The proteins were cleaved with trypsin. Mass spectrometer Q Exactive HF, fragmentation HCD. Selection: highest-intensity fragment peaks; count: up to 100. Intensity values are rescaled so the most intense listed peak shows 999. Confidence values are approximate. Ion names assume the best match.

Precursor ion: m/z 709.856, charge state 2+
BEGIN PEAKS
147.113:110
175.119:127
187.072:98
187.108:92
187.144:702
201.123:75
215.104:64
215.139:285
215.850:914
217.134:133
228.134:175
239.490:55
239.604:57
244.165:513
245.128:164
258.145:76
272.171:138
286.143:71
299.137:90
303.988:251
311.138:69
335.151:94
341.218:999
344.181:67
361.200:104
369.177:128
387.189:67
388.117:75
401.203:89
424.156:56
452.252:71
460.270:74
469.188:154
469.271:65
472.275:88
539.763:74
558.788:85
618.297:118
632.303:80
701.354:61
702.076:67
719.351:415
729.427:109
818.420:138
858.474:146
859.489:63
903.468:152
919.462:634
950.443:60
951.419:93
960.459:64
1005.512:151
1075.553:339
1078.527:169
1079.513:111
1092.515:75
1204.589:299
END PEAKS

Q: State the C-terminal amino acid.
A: Residue: lysine (K).

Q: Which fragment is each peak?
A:
147.11,y1
187.07,b2
244.17,y2
258.15,a3
286.14,b3
341.22,y3
424.16,internal-M(ox)EF
452.25,y4-NH3
469.27,y4
729.43,y6
858.47,y7
950.44,b8
1005.51,y8

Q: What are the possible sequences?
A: ADVQM(ox)EFIQPPK
Chance of being right: 0.99
Apparently also in the isolation window: TIEGVTVTSQMPR (2+, m/z 709.87): y1 175.12, b2 215.14, y2 272.17, b3 344.18, b4 401.20, y6 719.35, y7 818.42, y8 919.46, y10 1075.55